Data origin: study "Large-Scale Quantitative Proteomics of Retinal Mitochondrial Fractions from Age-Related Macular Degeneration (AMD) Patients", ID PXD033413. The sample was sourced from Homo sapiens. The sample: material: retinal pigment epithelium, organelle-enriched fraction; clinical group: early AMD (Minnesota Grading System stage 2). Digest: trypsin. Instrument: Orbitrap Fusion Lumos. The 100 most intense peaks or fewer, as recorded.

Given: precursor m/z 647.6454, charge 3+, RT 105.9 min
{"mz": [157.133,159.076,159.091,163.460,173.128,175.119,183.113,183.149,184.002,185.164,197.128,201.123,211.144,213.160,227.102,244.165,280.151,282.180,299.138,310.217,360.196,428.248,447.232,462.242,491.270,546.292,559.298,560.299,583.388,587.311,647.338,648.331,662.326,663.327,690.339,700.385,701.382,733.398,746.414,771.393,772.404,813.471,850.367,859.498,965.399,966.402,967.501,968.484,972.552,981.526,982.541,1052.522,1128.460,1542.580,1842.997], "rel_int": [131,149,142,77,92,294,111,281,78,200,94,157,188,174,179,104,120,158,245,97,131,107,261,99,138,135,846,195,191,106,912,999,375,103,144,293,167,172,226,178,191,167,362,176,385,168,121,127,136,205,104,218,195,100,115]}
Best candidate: TEKDLLLYDC[Carbamidomethyl]MPWTR
Reliability: secure, 99%
Other candidates: nothing close
Elemental formula: C86H133N21O26S2
Error: -1.5 ppm
Explained intensity: 33%
Taxon: Homo sapiens
Cleavage: one end was not made by the enzyme
Order not shown by the fragments: T1-L5, W13-T14
Peak identities:
m/z 175.119: y1
m/z 462.242: y3
m/z 559.298: y4
m/z 280.151: y4²⁺
m/z 690.339: y5
m/z 850.367: y6
m/z 965.399: y7
m/z 1128.460: y8
m/z 587.311: b5
m/z 700.385: b6
m/z 813.471: b7
m/z 546.292: b9²⁺
m/z 159.091: imm. W
m/z 560.299: y4 13C
m/z 701.382: b6 13C
m/z 966.402: y7 13C